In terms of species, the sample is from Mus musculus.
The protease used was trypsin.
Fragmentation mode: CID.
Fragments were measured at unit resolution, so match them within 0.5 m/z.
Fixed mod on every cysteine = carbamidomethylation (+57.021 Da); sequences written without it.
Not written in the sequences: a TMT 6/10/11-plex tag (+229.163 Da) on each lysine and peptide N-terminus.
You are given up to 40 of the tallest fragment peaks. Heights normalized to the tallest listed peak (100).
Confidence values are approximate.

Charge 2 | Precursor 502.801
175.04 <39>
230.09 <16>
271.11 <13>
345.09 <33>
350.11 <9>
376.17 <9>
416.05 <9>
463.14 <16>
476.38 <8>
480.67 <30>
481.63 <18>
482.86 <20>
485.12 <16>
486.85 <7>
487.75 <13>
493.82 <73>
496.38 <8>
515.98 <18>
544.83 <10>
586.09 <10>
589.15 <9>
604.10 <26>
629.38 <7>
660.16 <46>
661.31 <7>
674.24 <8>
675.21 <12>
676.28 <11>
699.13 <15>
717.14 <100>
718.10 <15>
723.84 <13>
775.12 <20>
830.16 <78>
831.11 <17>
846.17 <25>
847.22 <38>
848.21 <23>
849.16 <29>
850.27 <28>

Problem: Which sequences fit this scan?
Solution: DASTLIR, highly likely

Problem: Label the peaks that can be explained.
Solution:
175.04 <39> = y1
230.09 <16> = unassigned
271.11 <13> = unassigned
345.09 <33> = b1
350.11 <9> = unassigned
376.17 <9> = unassigned
416.05 <9> = b2
463.14 <16> = unassigned
476.38 <8> = unassigned
480.67 <30> = unassigned
481.63 <18> = unassigned
482.86 <20> = unassigned
485.12 <16> = b3-H2O or y4-NH3
486.85 <7> = unassigned
487.75 <13> = unassigned
493.82 <73> = precursor-H2O 2+
496.38 <8> = unassigned
515.98 <18> = unassigned
544.83 <10> = unassigned
586.09 <10> = b4-H2O
589.15 <9> = y5
604.10 <26> = b4
629.38 <7> = unassigned
660.16 <46> = y6
661.31 <7> = y6 isotope
674.24 <8> = unassigned
675.21 <12> = unassigned
676.28 <11> = unassigned
699.13 <15> = b5-H2O
717.14 <100> = b5
718.10 <15> = b5 isotope
723.84 <13> = unassigned
775.12 <20> = unassigned
830.16 <78> = b6
831.11 <17> = b6 isotope
846.17 <25> = unassigned
847.22 <38> = unassigned
848.21 <23> = unassigned
849.16 <29> = unassigned
850.27 <28> = unassigned

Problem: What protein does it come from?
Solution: Calcium/calmodulin-dependent protein kinase type 1D (Camk1d, Q8BW96), residues 120 to 126.